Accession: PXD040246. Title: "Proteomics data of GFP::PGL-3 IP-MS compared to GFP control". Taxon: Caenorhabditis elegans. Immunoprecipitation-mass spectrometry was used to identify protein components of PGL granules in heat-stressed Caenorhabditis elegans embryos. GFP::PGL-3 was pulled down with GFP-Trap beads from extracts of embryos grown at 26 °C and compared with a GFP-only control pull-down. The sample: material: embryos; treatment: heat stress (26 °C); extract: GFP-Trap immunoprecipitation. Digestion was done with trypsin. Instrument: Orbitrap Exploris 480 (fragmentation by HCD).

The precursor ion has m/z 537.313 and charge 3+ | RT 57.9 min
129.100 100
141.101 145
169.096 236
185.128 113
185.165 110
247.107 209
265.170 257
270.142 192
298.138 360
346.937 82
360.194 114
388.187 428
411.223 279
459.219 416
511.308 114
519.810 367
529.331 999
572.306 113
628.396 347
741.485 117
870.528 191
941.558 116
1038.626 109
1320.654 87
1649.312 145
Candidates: {"[Glu->pyro-Glu]-EYLALPAEIVPATIK": 0.75}
Neutral mass: 1608.917 Da
Fragment annotation: 129.100 y1-18 | 141.101 internal PA-28 | 169.096 internal PA | 185.128 internal LA | 247.107 a2 | 265.170 y5^2 | 270.142 internal PAT | 298.138 internal PAE | 360.194 a3 | 388.187 b3 | 411.223 internal LPAE | 459.219 b4 | 519.810 y10^2 | 529.331 y5 | 572.306 b5 | 628.396 y6 | 741.485 y7 | 870.528 y8 | 941.558 y9 | 1038.626 y10